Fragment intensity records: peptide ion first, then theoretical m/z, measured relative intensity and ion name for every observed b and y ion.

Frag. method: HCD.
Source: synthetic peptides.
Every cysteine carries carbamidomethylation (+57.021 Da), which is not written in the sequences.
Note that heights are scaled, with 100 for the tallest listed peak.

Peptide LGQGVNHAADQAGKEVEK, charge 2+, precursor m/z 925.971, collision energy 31
[738.863,100] = b15++
[1145.580,92] = y11
[963.464,83] = b10
[1074.543,75] = y10
[777.400,67] = b8
[852.919,67] = b17++
[504.266,58] = y4
[788.397,58] = b16++
[375.224,50] = y3
[1162.560,50] = b12
[706.363,42] = b7
[888.479,42] = y8
[1219.581,42] = b13
[1282.639,42] = y12
[1396.682,42] = y13
[689.383,33] = y6
[698.844,33] = y13++
[1003.505,33] = y9
[1091.523,33] = b11
[147.113,25] = y1
[276.155,25] = y2
[776.889,25] = y15++
[848.437,25] = b9
[869.429,25] = y17++
[1347.676,25] = b14
[299.171,17] = b3
[356.193,17] = b4
[760.420,17] = y7
[840.919,17] = y16++
[1476.719,17] = b15
[1575.787,17] = b16

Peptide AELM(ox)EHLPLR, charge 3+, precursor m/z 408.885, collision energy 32
[385.256,100] = y3
[498.340,51] = y4
[175.119,45] = y1
[635.399,37] = y5
[764.441,37] = y6
[512.784,34] = y8++
[456.242,29] = y7++
[201.087,26] = b2
[318.203,24] = y5++
[382.724,8] = y6++
[288.203,7] = y2
[911.477,5] = y7
[193.132,2] = y3++
[577.305,2] = y9++
[727.308,2] = b6

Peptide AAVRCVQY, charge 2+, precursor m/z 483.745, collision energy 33
[182.081,100] = y1
[657.350,67] = b6
[785.409,53] = b7
[558.282,40] = b5
[143.081,25] = b2
[725.340,15] = y5
[824.408,15] = y6
[398.251,13] = b4
[895.445,6] = y7
[310.140,5] = y2
[329.179,4] = b6++

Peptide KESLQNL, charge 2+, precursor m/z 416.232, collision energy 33
[458.261,100] = b4
[258.145,56] = b2
[132.102,48] = y1
[345.177,39] = b3
[700.362,28] = b6
[246.145,27] = y2
[586.320,20] = b5

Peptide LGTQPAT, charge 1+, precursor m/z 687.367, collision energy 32
[288.155,100] = y3
[400.219,23] = b4
[171.113,16] = b2
[272.160,13] = b3
[191.103,12] = y2
[568.309,9] = b6
[416.214,4] = y4
[497.272,4] = b5
[120.066,2] = y1

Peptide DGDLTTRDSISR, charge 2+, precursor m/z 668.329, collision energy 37
[524.791,100] = y9++
[610.815,85] = y11++
[288.083,51] = b3
[462.267,44] = y4
[175.119,39] = y1
[577.294,16] = y5
[173.056,14] = b2
[874.390,12] = b8
[262.151,8] = y2
[759.363,6] = b7
[961.422,6] = b9
[468.249,5] = y8++
[417.725,4] = y7++
[582.304,4] = y10++
[367.201,3] = y6++
[375.235,3] = y3
[401.167,3] = b4
[502.214,3] = b5
[1074.506,3] = b10
[1161.538,3] = b11